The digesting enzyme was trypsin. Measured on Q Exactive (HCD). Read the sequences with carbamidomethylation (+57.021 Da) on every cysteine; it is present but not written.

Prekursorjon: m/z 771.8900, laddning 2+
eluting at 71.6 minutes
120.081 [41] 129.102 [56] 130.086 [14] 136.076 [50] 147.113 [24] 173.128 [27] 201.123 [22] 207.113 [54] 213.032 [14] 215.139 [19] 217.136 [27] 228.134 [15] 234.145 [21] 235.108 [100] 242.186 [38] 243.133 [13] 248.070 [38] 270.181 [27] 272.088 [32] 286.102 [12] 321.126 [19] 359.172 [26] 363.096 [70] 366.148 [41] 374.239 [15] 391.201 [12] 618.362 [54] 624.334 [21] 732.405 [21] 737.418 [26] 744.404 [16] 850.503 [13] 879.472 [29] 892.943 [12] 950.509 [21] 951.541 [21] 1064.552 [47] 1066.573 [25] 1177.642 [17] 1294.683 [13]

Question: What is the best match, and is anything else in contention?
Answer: AYMINAFNPFNIK 99%

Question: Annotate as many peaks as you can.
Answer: 235.108 (b2); 129.102 (y1-H2O); 618.362 (y5); 207.113 (a2); 136.076 (Imm-Y); 1064.552 (y9); 366.148 (b3); 120.081 (Imm-F); 242.186 (y2-H2O); 879.472 (y7); 359.172 (MIN internal); 147.113 (y1); 950.509 (y8); 732.405 (y6); 1177.642 (y10); 228.134 (IN internal); 374.239 (y3); 130.086 (y1-NH3)

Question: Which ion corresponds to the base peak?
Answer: The ion at m/z 235.108 is b2, corresponding to the first 2 residues (AY), charge 1+.

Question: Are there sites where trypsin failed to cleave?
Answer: Missed cleavages: none.

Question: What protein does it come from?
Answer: Protein-lysine N-methyltransferase SMYD4 (PSYICH_LOCUS655, A0A9P0G4S8), residues 368 to 380.

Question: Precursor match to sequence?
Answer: The theoretical m/z is 771.8923, which gives an error of -3.0 ppm.